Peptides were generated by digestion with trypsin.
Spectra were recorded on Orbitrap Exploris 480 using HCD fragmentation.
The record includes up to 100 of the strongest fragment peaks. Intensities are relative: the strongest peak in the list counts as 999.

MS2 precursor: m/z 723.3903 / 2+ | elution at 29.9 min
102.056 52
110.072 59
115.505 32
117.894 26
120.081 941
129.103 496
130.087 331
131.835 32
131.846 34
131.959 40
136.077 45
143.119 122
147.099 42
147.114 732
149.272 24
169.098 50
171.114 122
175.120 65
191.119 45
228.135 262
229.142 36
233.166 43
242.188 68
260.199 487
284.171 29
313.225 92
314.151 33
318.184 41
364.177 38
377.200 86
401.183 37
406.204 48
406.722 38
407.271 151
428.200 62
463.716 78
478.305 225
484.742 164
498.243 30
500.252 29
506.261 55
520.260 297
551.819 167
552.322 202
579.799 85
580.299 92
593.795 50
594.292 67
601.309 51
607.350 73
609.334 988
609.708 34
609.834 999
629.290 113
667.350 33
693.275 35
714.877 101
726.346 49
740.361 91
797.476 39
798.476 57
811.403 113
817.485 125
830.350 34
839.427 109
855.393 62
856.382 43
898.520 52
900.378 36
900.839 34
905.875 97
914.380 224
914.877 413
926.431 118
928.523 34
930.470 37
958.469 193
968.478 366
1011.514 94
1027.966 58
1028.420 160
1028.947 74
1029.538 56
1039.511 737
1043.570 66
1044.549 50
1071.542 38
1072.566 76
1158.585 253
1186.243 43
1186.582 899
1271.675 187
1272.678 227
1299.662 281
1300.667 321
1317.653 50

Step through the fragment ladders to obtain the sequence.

Neutral precursor mass: 1444.766 Da, from m/z 723.3903 at charge 2+.

y series, C-terminal residue first, counted from water plus a proton (19.018):
y1 147.114: +128.096 = K
y2 260.199: +113.085 = L/I
y3 407.271: +147.072 = F
y4 478.305: +71.034 = A
y5 607.350: +129.045 = E
y7 817.485: +210.135 = a gap consistent with L/I + P
How far from the last y ion to MH+? 628.29 = residues not identified by this step

b ions: N-terminus first, starting mass one proton (1.007):
b? 500.252: +499.245 = residues not identified by this step
b? 629.290: +129.038 = E
b? 726.346: +97.056 = P
b? 839.427: +113.081 = L/I
b? 968.478: +129.051 = E
b? 1039.511: +71.033 = A
b? 1186.582: +147.071 = F
b? 1299.662: +113.080 = L/I
MH+ less water exceeds the last b ion by 128.10, corresponding to K

What the steps support is [gap 499.245]EPLEAFLK; they leave the rest open. L is written for L/I.

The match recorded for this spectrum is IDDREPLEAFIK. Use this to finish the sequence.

Gap 499.245 -> IDDR (499.239)
Whole peptide: calculated 1444.756 Da, measured 1444.766.

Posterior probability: 99%
Peak identities: imm E at 102.06, imm F at 120.08, y1-H2O at 129.10, y1-NH3 at 130.09, y1 at 147.11, y2-H2O at 242.19, y2 at 260.20, internal DRE at 401.18, y3 at 407.27, y4 at 478.31, b8^2+ at 484.74, b4 at 500.25, b9^2+ at 520.26, y9^2+ at 551.82, y9^2+ M+1 at 552.32, b10^2+ at 593.80, b10^2+ M+1 at 594.29, y5 at 607.35, y10^2+ at 609.33, y10^2+ M+1 at 609.83, b5 at 629.29, precursor-NH3^2+ at 714.88, b6 at 726.35, y7 at 817.49, b7 at 839.43, y8-H2O at 928.52, b8 at 968.48, a9 at 1011.51, b9 at 1039.51, a10 at 1158.59, b10 at 1186.58, a11 at 1271.68, a11 M+1 at 1272.68, b11 at 1299.66, b11 M+1 at 1300.67